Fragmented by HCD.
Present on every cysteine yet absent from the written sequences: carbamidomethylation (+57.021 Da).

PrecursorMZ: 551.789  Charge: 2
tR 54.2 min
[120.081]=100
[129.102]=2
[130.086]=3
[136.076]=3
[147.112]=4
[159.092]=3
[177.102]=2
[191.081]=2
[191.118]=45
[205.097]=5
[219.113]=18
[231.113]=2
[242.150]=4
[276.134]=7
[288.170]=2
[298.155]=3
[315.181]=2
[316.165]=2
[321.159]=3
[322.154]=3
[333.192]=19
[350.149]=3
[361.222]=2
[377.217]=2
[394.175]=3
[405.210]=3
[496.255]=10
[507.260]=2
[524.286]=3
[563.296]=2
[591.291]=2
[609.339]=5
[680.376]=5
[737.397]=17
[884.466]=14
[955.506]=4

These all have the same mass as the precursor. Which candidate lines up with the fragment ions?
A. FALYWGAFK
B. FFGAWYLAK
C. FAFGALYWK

C; FAFGALYWK. Number of matched b and y ions: 4 for A, 3 for B and 9 for C.

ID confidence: 99%
Peak labels: imm. F at 120.081 | y1-H2O at 129.102 | y1-NH3 at 130.086 | imm. Y at 136.076 | y1 at 147.112 | imm. W at 159.092 | FG-CO internal at 177.102 | a2 at 191.118 | FG internal at 205.097 | b2 at 219.113 | GAL internal at 242.150 | AFG internal at 276.134 | y2-H2O at 315.181 | y2-NH3 at 316.165 | YW-CO internal at 322.154 | y2 at 333.192 | YW internal at 350.149 | GALY internal at 405.210 | y3 at 496.255 | y4 at 609.339 | y5 at 680.376 | y6 at 737.397 | y7 at 884.466 | y8 at 955.506